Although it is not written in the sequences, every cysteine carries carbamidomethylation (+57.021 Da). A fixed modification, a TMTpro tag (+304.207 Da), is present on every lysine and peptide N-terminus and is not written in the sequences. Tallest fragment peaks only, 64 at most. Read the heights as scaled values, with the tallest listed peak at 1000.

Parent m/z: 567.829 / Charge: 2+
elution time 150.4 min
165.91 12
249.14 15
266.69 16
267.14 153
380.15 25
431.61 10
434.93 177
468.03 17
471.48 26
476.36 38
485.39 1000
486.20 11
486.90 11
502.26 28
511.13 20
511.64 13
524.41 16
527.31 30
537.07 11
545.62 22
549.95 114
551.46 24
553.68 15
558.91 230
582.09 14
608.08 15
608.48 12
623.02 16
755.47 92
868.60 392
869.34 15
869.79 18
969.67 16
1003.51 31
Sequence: GFVFITF (high, 98%)
Modified residues: only the fixed ones
Theoretical neutral mass: 1133.6446 Da
Bond coverage: 3 of 6
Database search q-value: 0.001
From protein: Heterogeneous nuclear ribonucleoprotein A/B (Hnrnpab, Q99020)
Species: Mus musculus
Measured neutral mass: 1133.643 Da
Termini: one end was not made by the enzyme
Order not fixed by the main ion series: G1-V3, T6-F7
Ion assignments: y2 = 267.14, y3 = 380.15, y4 = 527.31, b4 = 755.47, b5 = 868.60, p-H2O++ = 558.91

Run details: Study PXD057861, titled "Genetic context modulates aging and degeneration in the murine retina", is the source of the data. The sample is from Mus musculus. Recorded for this sample: material: retina; mixed conditions: nine mouse strains at 4, 12 and 18 months, both sexes, plus pooled carrier channel. Proteins were proteolysed with trypsin. MS2 spectra: CID, acquired on Orbitrap Eclipse. The fragment scans are low resolution (about ±0.5 m/z).